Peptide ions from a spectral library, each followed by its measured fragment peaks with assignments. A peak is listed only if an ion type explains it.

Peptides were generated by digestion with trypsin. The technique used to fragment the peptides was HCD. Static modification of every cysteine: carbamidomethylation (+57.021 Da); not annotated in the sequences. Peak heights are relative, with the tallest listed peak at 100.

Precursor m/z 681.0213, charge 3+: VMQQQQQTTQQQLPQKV
[198.123 5] "int(PQ-CO)"
[203.121 29] "a2"
[212.103 6] "int(QT-H2O)"
[226.118 36] "int(PQ)"
[229.154 6] "y2-NH3"
[230.113 5] "int(QT)"
[231.116 13] "b2"
[246.181 36] "y2"
[257.124 28] "int(QQ)"
[260.106 6] "int(MQ)"
[354.213 23] "int(PQK)"
[357.213 4] "y3-NH3"
[359.174 12] "b3"
[385.182 5] "int(QQQ)"
[470.204 4] "b4-NH3"
[471.292 100] "y4"
[484.780 6] "y8(2+)"
[487.233 13] "b4"
[584.376 17] "y5"
[615.289 12] "b5"
[675.014 5] "parent-H2O(3+)"
[712.436 8] "y6"
[743.349 9] "b6"
[823.468 5] "y7-NH3"
[840.493 13] "y7"
[871.408 7] "b7"
[951.528 7] "y8-NH3"
[954.442 6] "b8-H2O"
[968.550 14] "y8"
[972.455 5] "b8"
[1069.594 10] "y9"
[1073.503 4] "b9"
[1170.648 5] "y10"
[1201.559 6] "b10"
How sure: 0.99

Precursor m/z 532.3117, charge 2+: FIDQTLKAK
[200.139 8] "y2-H2O"
[218.150 20] "y2"
[233.165 100] "a2"
[242.185 8] "int(LK)"
[244.092 22] "int(DQ)"
[261.159 17] "b2"
[327.129 16] "int(DQT-H2O)"
[328.232 6] "y3-H2O"
[345.140 16] "int(DQT)"
[346.244 16] "y3"
[402.234 8] "y7(2+)"
[458.223 6] "int(IDQT)"
[458.777 6] "y8(2+)"
[459.325 5] "y4"
[523.308 6] "parent-H2O(2+)"
[560.377 13] "y5"
[671.411 5] "y6-NH3"
[688.434 15] "y6"
[803.461 81] "y7"
[916.547 8] "y8"
How sure: 0.99